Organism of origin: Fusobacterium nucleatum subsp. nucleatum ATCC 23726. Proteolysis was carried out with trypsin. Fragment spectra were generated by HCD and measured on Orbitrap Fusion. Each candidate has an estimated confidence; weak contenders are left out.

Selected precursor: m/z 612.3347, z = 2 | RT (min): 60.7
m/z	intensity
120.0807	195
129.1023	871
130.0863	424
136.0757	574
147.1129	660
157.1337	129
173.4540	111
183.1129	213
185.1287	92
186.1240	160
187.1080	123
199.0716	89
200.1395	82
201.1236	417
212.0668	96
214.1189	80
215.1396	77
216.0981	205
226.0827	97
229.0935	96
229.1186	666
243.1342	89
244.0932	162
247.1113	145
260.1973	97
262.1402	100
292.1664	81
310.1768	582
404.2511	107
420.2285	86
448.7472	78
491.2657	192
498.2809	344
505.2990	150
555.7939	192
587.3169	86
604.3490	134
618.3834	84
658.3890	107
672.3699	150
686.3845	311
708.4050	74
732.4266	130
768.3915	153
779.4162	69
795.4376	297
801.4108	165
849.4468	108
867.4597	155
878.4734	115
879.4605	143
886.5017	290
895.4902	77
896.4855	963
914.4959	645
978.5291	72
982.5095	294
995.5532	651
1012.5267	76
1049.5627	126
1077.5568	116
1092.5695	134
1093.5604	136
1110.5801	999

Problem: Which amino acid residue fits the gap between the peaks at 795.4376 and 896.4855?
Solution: With a residue mass of 101.0477, threonine (T) matches the gap of 101.0479.

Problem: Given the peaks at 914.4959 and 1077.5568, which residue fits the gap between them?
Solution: Subtraction gives 163.0609, which matches the residue mass of tyrosine (Y) (163.0633).

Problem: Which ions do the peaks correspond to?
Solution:
- y1, 147.1129
- y2, 310.1768
- y5, 708.4050
- y6, 795.4376
- y7, 896.4855
- y7++, 448.7472
- y8, 995.5532
- y8++, 498.2809
- y9, 1110.5801
- y9++, 555.7939
- b2, 229.1186
- b6, 672.3699
- b8, 914.4959
- b9, 1077.5568
- y1-H2O, 129.1023
- y1-NH3, 130.0863
- y2-H2O, 292.1664
- y7-H2O, 878.4734
- y7-NH3, 879.4605
- y8-NH3, 978.5291
- y9-H2O, 1092.5695
- y9-NH3, 1093.5604
- a2, 201.1236
- a8, 886.5017
- a9, 1049.5627
- internal LE-CO, 215.1396
- internal LE, 243.1342
- imm. Y, 136.0757

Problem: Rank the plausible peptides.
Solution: IDVTSRLEYK
Confidence: 99%

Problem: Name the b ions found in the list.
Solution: b2, b6, b8 and b9.

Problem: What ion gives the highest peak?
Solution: The ion y9 gives the peak at m/z 1110.5801; it corresponds to the last 9 residues (DVTSRLEYK), charge 1+.

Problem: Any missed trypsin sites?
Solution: Total missed: 1 (after R6).

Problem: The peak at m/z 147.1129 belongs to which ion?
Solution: The peak at m/z 147.1129 belongs to y1, i.e. the last residue (K), charge 1+.